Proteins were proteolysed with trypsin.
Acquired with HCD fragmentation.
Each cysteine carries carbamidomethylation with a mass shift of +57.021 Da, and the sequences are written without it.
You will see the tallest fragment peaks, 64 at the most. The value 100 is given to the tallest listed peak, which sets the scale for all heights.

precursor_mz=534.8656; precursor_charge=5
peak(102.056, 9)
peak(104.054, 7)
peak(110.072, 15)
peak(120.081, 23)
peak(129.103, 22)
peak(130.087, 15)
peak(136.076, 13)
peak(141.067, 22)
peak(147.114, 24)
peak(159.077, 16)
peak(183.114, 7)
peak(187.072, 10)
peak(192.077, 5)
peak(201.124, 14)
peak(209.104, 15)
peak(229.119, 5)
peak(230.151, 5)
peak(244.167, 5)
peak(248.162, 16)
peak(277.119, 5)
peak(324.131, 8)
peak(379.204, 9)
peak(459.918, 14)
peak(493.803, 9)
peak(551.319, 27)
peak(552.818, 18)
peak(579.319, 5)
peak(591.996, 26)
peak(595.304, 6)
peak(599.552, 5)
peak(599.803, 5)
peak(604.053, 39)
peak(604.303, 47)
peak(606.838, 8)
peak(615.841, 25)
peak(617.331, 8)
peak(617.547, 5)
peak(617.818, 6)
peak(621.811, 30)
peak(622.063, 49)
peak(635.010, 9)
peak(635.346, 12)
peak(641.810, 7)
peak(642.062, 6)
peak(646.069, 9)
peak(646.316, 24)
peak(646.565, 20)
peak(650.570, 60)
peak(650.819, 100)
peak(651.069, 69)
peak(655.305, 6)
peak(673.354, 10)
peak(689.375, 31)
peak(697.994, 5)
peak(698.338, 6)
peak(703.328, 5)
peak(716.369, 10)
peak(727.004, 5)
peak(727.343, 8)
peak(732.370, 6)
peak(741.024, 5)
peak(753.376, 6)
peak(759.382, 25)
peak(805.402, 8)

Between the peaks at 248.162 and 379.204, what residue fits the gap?
The gap equals 131.042 and corresponds to methionine (M), which has a residue mass of 131.040.

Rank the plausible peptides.
ADAHEEDELRAAEEQRIQSLMTK - 99%

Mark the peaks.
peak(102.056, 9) [immonium E]
peak(104.054, 7) [immonium M]
peak(110.072, 15) [immonium H]
peak(120.081, 23) [none]
peak(129.103, 22) [y1-H2O+]
peak(130.087, 15) [y1-NH3+]
peak(136.076, 13) [none]
peak(141.067, 22) [none]
peak(147.114, 24) [y1+]
peak(159.077, 16) [a2+]
peak(183.114, 7) [none]
peak(187.072, 10) [b2+]
peak(192.077, 5) [none]
peak(201.124, 14) [none]
peak(209.104, 15) [none]
peak(229.119, 5) [none]
peak(230.151, 5) [y2-H2O+]
peak(244.167, 5) [none]
peak(248.162, 16) [y2+]
peak(277.119, 5) [none]
peak(324.131, 8) [int. DAH]
peak(379.204, 9) [y3+]
peak(459.918, 14) [none]
peak(493.803, 9) [none]
peak(551.319, 27) [none]
peak(552.818, 18) [y9++]
peak(579.319, 5) [y5+]
peak(591.996, 26) [y15+++]
peak(595.304, 6) [none]
peak(599.552, 5) [none]
peak(599.803, 5) [none]
peak(604.053, 39) [none]
peak(604.303, 47) [none]
peak(606.838, 8) [none]
peak(615.841, 25) [none]
peak(617.331, 8) [y10++]
peak(617.547, 5) [none]
peak(617.818, 6) [none]
peak(621.811, 30) [none]
peak(622.063, 49) [none]
peak(635.010, 9) [y16+++]
peak(635.346, 12) [y16+++ iso1]
peak(641.810, 7) [none]
peak(642.062, 6) [none]
peak(646.069, 9) [none]
peak(646.316, 24) [none]
peak(646.565, 20) [none]
peak(650.570, 60) [none]
peak(650.819, 100) [none]
peak(651.069, 69) [none]
peak(655.305, 6) [b17+++]
peak(673.354, 10) [y17+++]
peak(689.375, 31) [y6-H2O+]
peak(697.994, 5) [b18+++]
peak(698.338, 6) [none]
peak(703.328, 5) [none]
peak(716.369, 10) [y18+++]
peak(727.004, 5) [b19+++]
peak(727.343, 8) [b19+++ iso1]
peak(732.370, 6) [none]
peak(741.024, 5) [none]
peak(753.376, 6) [none]
peak(759.382, 25) [y19+++]
peak(805.402, 8) [none]

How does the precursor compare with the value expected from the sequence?
Error in ppm: +7.5 (calculated m/z 534.8616).

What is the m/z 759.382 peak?
The ion y19+++ gives the peak at m/z 759.382; it corresponds to the last 19 residues (EEDELRAAEEQRIQSLMTK), charge 3+.